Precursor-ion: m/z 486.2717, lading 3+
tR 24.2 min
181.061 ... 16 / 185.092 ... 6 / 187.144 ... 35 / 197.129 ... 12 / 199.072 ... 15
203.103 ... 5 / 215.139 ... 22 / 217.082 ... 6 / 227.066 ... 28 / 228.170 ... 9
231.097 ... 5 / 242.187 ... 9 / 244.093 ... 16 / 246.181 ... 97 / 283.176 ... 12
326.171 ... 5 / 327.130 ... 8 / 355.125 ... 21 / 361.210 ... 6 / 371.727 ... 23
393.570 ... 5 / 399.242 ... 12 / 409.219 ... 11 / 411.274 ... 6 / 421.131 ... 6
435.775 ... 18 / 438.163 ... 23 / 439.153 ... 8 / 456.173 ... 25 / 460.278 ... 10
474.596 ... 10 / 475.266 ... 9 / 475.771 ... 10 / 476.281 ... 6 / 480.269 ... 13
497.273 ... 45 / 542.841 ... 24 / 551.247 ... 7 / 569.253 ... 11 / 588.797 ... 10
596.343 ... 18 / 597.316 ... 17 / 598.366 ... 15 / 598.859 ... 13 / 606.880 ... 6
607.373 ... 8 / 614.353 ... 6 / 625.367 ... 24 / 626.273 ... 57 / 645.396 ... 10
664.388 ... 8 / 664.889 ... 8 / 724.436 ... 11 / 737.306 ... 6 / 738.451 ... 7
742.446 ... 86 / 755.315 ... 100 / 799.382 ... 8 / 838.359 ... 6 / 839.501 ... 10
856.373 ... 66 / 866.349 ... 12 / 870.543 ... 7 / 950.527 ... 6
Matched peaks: 217.082 is a2, 227.066 is b2-H2O, 228.170 is y2-H2O, 246.181 is y2, 283.176 is internal KPG, 355.125 is b3-H2O, 361.210 is y3, 371.727 is y7(2+), 411.274 is internal KPGK, 435.775 is y8(2+), 456.173 is b4-H2O, 460.278 is y4, 480.269 is p-H2O(3+), 497.273 is internal PGKVD, 542.841 is y10(2+), 569.253 is b5-H2O, 596.343 is internal PGKVDV, 597.316 is b11-H2O(2+), 645.396 is y6, 664.388 is y12(2+), 664.889 is y12(2+)+i, 724.436 is y7-H2O, 742.446 is y7, 870.543 is y8
Putative peptide: EDQTLKPGKVDVK
Estimated confidence: 99%
Next best: none
Mods: none | Formula: C63H109N17O22 | Share of listed intensity explained: 45% | Backbone bonds with an ion: 8 of 12 | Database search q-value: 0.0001 | Protein match: Melanoma-derived growth regulatory protein (MIA, Q16674) | Species: Homo sapiens | Measured neutral mass: 1455.793 Da

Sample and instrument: Species of origin: Homo sapiens. Experimental condition: health: colorectal cancer. enzyme=trypsin. MS/MS on Q Exactive, fragmentation by HCD.